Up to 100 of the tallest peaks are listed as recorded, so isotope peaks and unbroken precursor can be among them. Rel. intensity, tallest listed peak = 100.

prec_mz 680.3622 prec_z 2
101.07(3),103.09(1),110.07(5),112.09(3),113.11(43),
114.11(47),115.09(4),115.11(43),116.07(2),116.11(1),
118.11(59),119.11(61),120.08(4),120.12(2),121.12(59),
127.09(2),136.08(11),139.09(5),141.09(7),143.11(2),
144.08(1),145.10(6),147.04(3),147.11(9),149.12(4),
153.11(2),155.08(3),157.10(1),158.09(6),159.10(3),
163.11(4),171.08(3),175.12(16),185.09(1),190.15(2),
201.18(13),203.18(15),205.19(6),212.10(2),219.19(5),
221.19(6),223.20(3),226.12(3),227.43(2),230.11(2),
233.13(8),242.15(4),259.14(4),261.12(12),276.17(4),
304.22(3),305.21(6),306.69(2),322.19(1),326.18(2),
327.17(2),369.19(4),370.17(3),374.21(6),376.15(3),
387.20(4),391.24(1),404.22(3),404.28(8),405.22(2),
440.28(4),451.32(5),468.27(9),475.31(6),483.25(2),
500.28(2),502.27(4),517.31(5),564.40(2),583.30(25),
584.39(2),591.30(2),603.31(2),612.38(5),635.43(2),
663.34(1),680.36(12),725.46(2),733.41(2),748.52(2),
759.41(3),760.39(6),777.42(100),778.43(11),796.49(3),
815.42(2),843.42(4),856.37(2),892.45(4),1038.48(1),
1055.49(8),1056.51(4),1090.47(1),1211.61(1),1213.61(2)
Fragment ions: 777.42 (y6) | 119.11 (reporter ion) | 118.11 (reporter ion) | 121.12 (reporter ion) | 114.11 (reporter ion) | 115.11 (reporter ion) | 113.11 (reporter ion) | 583.30 (b2) | 175.12 (y1) | 261.12 (int. PY) | 680.36 (precursor^2+) | 136.08 (immonium Y) | 778.43 (y6 iso1) | 468.27 (b1) | 233.13 (int. PY-CO) | 760.39 (y6-NH3) | 374.21 (int. PYL) | 158.09 (y1-NH3) | 517.31 (y4) | 843.42 (b4) | 387.20 (y3-NH3) | 259.14 (y2-NH3) | 892.45 (y7) | 440.28 (a1) | 502.27 (int. PYLQ) | 242.15 (int. LQ) | 276.17 (y2) | 404.22 (y3) | 101.07 (immonium Q) | 376.15 (int. DPY) | 759.41 (y6-H2O) | 112.09 (immonium R-NH3) | 603.31 (int. PYLQT) | 212.10 (int. QT-H2O) | 500.28 (y4-NH3) | 230.11 (int. QT) | 815.42 (a4) | 120.12 (reporter ion) | 663.34 (y5-NH3) | 116.11 (reporter ion)
Best hit: (itraq8)-YDPYLQTR, 98%
Modifications: an iTRAQ 8-plex tag on the N-terminus; Monoisotopic mass: 1358.7137 Da; Error: -2.8 ppm

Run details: Species of origin: Capra hircus. The study compares ovarian protein abundance between prepubertal and pubertal goats of an indigenous breed to find proteins linked to puberty onset. Left ovaries from three prepubertal and three pubertal goats were labelled with iTRAQ, pooled and analysed together by LC-MS/MS. The proteins underwent trypsin digestion. Data acquired on Q Exactive HF.